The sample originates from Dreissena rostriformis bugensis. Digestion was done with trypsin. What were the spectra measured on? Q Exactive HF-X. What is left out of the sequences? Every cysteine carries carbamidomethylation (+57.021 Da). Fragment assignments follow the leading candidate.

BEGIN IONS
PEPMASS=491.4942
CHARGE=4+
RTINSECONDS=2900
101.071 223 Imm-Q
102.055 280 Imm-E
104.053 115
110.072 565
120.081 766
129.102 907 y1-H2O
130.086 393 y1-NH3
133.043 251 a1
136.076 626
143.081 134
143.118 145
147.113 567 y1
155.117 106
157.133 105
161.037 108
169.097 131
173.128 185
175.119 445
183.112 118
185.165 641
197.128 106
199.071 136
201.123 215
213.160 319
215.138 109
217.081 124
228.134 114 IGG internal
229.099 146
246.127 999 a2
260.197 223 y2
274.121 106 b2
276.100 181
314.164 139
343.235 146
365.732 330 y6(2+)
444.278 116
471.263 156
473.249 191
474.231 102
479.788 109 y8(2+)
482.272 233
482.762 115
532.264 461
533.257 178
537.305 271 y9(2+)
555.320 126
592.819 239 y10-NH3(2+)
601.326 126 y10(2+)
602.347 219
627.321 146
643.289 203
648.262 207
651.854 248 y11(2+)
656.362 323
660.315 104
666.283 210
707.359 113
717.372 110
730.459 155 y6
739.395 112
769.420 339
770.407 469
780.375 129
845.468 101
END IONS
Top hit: CIGGGSETQDLDKRGELK (99%)
Chemical formula: C79H135N25O31S
Precursor error: +0.0 ppm
Protein: Glutaredoxin domain-containing protein (DPMN_110879, A0A9D4KCV2)
Protein positions: 84-101
Residues whose order the peaks leave open: C1-I2, G3-E7, L11-D12, K13-E16